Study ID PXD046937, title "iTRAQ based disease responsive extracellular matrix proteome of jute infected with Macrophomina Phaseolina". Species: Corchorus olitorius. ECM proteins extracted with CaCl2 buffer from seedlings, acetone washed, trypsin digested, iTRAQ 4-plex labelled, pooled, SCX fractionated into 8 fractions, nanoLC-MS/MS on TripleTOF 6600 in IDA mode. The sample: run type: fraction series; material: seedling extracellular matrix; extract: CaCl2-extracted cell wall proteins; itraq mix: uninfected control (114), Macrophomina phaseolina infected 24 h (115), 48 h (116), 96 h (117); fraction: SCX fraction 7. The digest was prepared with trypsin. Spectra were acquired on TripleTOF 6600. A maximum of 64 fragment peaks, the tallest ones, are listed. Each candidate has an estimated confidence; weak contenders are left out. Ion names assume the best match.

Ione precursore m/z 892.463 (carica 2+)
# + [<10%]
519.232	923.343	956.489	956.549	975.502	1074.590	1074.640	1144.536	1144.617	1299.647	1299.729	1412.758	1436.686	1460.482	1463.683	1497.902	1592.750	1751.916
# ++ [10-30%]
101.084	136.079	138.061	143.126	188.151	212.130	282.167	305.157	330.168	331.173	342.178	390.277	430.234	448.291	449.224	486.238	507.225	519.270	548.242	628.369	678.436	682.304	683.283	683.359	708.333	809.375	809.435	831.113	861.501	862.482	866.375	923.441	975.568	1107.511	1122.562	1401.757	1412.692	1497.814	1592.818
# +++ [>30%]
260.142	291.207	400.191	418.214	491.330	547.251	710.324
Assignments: y1 (291.207); y2 (390.277); y3 (491.330); y6 (861.501); y8 (975.568); y9 (1074.590); b1 (260.142); b2 (331.173); b3 (418.214); b4 (547.251); b5 (710.324); b6 (809.375); b7 (866.375); b8 (923.441); b10 (1107.511); y12-NH3 (1436.686); b3-H2O (400.191); imm Y (136.079)
Assignment: (itraq4)-DASEYVGGPSWTVK(itraq4) (99%)
Formula: C75[13C]6H122N18[15N]2O25
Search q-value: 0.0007